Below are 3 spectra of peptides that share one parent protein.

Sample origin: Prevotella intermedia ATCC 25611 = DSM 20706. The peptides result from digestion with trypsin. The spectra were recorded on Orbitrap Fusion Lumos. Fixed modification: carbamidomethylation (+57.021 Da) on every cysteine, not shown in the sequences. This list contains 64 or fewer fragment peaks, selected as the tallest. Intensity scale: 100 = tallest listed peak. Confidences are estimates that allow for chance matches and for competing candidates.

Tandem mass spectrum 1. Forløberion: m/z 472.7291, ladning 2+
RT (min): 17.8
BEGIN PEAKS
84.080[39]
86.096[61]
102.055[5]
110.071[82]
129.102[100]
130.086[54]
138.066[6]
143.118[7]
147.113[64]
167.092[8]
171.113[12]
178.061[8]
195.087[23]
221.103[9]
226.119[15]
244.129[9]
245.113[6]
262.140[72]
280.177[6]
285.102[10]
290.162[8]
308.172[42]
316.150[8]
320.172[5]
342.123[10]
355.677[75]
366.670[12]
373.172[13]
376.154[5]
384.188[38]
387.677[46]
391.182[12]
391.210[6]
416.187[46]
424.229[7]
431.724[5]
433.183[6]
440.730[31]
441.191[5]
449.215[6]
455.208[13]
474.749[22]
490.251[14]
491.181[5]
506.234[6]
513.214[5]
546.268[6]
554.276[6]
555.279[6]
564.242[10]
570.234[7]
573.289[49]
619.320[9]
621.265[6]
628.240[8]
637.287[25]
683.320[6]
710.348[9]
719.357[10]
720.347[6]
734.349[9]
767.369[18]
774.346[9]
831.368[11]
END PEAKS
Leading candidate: LGHM[+15.9949]VEDK - secure, 99%
Assignments: 147.113 is y1 | 262.140 is y2 | 391.182 is y3 | 490.251 is y4 | 637.287 is y5 | 774.346 is y6 | 387.677 is y6²⁺ | 831.368 is y7 | 416.187 is y7²⁺ | 171.113 is b2 | 308.172 is b3 | 455.208 is b4 | 554.276 is b5 | 683.320 is b6 | 129.102 is y1-H2O | 130.086 is y1-NH3 | 244.129 is y2-H2O | 245.113 is y2-NH3 | 373.172 is y3-H2O | 573.289 is y5-CH4SO | 710.348 is y6-CH4SO | 355.677 is y6-CH4SO²⁺ | 767.369 is y7-CH4SO | 384.188 is y7-CH4SO²⁺ | 290.162 is b3-H2O | 391.210 is b4-CH4SO | 619.320 is b6-CH4SO | 734.349 is b7-CH4SO | 143.118 is a2 | 280.177 is a3 | 440.730 is precursor-CH4SO²⁺ | 167.092 is internal-GH-CO | 195.087 is internal-GH | 285.102 is internal-HM[+15.9949] | 342.123 is internal-GHM[+15.9949] | 376.154 is internal-M[+15.9949]VE | 441.191 is internal-GHM[+15.9949]V | 491.181 is internal-M[+15.9949]VED | 513.214 is internal-HM[+15.9949]VE | 84.080 is immonium K-NH3 | 86.096 is immonium L/I | 102.055 is immonium E | 110.071 is immonium H

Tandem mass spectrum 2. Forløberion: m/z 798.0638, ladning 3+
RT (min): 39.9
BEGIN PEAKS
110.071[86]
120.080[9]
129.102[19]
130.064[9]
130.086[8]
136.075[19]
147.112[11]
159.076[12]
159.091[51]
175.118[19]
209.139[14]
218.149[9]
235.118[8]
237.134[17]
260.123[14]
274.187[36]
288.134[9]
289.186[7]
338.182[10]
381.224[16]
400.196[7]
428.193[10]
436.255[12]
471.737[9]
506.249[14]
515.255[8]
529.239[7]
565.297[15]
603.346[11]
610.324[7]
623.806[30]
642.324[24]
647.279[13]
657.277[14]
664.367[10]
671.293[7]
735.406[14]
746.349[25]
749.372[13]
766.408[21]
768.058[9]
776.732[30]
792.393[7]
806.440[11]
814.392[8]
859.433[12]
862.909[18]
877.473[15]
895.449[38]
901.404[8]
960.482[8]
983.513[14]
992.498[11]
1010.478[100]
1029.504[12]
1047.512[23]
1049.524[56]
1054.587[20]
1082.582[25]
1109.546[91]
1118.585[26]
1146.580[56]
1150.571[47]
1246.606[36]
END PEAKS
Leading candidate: M[+15.9949]VREDVLTSVHVDEYSLEVR - secure, 99%
Assignments: 175.118 is y1 | 274.187 is y2 | 603.346 is y5 | 766.408 is y6 | 895.449 is y7 | 1010.478 is y8 | 1109.546 is y9 | 1246.606 is y10 | 623.806 is y10²⁺ | 647.279 is b5 | 746.349 is b6 | 859.433 is b7 | 960.482 is b8 | 1047.512 is b9 | 1146.580 is b10 | 642.324 is b11²⁺ | 749.372 is b13²⁺ | 471.737 is b8-H2O²⁺ | 983.513 is b9-CH4SO | 1029.504 is b9-H2O | 515.255 is b9-H2O²⁺ | 1082.582 is b10-CH4SO | 1118.585 is a10 | 776.732 is precursor-CH4SO³⁺ | 792.393 is precursor-NH3³⁺ | 209.139 is internal-VH-CO | 237.134 is internal-VH | 110.071 is immonium H | 136.075 is immonium Y

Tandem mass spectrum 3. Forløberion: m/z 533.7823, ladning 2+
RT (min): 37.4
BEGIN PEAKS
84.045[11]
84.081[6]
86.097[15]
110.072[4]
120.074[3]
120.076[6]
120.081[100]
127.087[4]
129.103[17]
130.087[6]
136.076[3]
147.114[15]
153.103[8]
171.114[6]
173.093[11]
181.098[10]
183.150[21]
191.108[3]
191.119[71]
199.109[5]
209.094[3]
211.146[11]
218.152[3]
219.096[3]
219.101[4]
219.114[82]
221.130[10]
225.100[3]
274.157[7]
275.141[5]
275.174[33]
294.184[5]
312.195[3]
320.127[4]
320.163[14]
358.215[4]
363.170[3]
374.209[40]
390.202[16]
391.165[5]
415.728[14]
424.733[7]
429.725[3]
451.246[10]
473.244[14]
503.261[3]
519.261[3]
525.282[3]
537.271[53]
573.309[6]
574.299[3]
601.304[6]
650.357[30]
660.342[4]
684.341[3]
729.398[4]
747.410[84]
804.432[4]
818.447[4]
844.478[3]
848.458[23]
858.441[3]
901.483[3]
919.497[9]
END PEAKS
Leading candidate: FATPIFDGAK - secure, 99%
Assignments: 147.114 is y1 | 218.152 is y2 | 275.174 is y3 | 390.202 is y4 | 537.271 is y5 | 650.357 is y6 | 747.410 is y7 | 374.209 is y7²⁺ | 848.458 is y8 | 424.733 is y8²⁺ | 919.497 is y9 | 219.114 is b2 | 320.163 is b3 | 129.103 is y1-H2O | 130.087 is y1-NH3 | 519.261 is y5-H2O | 729.398 is y7-H2O | 415.728 is y8-H2O²⁺ | 901.483 is y9-H2O | 451.246 is y9-H2O²⁺ | 191.119 is a2 | 171.114 is internal-TP-CO | 173.093 is internal-AT | 181.098 is internal-TP-H2O | 183.150 is internal-PI-CO | 199.109 is internal-TP | 211.146 is internal-PI | 294.184 is internal-TPI-H2O | 312.195 is internal-TPI | 320.127 is internal-FDG | 358.215 is internal-PIF | 391.165 is internal-FDGA | 473.244 is internal-PIFD | 601.304 is internal-PIFDGA | 84.081 is immonium K-NH3 | 86.097 is immonium L/I | 120.081 is immonium F

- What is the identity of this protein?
  DNA-directed RNA polymerase subunit beta (rpoB, A0A2D3LHQ5).

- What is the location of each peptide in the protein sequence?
  MVREDVLTSVHVDEYSLEVR (788-807), FATPIFDGAK (1111-1120), LGHMVEDK (1164-1171).

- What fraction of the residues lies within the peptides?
  Residues covered: 38; residues in the protein: 1269; coverage: 3%.